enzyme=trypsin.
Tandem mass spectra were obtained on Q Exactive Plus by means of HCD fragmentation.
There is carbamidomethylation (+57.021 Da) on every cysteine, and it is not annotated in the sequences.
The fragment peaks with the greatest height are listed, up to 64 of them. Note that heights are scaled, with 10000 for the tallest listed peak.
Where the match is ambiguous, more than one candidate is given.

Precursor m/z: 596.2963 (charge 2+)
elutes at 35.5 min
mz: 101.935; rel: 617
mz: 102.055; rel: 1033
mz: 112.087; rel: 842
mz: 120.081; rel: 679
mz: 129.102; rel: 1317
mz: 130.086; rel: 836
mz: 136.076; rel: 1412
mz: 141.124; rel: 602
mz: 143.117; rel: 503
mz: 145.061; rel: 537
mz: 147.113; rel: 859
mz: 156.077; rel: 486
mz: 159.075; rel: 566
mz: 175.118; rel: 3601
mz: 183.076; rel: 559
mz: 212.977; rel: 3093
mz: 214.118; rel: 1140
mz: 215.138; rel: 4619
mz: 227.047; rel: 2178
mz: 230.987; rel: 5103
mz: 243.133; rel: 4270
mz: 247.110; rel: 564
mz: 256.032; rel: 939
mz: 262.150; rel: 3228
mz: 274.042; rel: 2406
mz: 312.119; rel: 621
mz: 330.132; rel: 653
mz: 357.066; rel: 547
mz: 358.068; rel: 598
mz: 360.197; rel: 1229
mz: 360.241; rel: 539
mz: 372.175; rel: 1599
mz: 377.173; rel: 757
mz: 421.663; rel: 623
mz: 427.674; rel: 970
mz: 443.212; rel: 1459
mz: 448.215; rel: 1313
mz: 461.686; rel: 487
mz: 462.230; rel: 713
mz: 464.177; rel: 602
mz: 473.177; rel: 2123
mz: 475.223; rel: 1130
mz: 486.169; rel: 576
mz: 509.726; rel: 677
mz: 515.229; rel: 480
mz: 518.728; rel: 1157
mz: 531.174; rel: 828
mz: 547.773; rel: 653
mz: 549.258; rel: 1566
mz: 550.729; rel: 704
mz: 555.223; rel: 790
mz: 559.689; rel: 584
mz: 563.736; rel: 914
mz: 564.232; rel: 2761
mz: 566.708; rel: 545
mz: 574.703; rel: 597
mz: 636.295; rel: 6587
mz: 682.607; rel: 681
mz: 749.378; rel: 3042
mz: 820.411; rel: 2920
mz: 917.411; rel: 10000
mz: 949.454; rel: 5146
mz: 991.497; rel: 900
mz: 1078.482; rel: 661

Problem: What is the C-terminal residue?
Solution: R, arginine.

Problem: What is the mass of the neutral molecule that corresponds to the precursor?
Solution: Take the m/z, subtract 1.00728, multiply what remains by 2, and you get 1190.578 Da.

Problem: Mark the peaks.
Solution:
175.118: y1+ +R
462.230: y4+ +ASE
549.258: y5+ +S
636.295: y6+ +S
749.378: y7+ +L
820.411: y8+ +A
949.454: y9+ +E
1078.482: y10+ +E
243.133: b2+ +LE
372.175: b3+ +E
443.212: b4+ +A
215.138: a2+
102.055: E immonium
112.087: R-NH3 immonium

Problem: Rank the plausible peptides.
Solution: LEEALSSASER, 99%

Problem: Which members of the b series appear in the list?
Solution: b2, b3 and b4.